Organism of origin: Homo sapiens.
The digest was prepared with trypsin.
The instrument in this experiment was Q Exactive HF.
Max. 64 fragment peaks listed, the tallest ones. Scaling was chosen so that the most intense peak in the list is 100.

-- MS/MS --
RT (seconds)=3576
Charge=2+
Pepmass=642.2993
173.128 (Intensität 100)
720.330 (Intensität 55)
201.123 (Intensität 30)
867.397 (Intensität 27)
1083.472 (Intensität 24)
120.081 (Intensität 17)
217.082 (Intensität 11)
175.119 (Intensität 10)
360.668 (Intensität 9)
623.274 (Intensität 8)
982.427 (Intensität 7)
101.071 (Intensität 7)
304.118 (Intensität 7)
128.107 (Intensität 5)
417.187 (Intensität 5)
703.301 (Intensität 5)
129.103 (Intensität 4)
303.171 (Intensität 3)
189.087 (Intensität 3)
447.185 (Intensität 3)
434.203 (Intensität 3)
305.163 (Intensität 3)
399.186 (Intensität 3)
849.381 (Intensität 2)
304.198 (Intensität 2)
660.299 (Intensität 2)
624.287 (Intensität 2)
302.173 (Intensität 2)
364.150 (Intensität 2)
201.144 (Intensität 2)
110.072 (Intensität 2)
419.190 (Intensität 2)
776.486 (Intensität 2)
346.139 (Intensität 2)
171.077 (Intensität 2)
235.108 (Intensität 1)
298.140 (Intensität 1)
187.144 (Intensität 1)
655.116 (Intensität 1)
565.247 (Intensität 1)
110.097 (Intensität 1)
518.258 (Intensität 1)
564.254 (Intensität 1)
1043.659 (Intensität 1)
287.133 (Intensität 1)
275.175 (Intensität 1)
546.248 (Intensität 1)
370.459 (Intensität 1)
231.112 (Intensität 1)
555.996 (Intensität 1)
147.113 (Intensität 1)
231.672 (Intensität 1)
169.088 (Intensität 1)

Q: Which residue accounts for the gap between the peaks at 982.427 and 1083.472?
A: They sit 101.045 apart, and that matches threonine (T) (residue mass 101.048).

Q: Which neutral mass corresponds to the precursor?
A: 1282.584 Da; that is (m/z − 1.00728) times 2.

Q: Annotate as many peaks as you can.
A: 175.119 = y1+ +R | 419.190 = y3+ +DE | 623.274 = y5+ +GF | 720.330 = y6+ +P | 360.668 = y6++ | 867.397 = y7+ +F | 434.203 = y7++ | 982.427 = y8+ +D | 1083.472 = y9+ +T | 201.123 = b2+ +TV | 302.173 = b3+ +T | 287.133 = y2-NH3+ | 703.301 = y6-NH3+ | 849.381 = y7-H2O+ | 399.186 = b4-H2O+ | 173.128 = a2+ | 189.087 = internal-TD-CO | 217.082 = internal-TD | 346.139 = internal-TDF-H2O | 364.150 = internal-TDF | 120.081 = F immonium

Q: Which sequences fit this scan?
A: TVTDFPGFDER
Posterior probability: 0.99

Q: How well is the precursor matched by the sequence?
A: Using the theoretical m/z of 642.2988, one obtains an error of +0.8 ppm.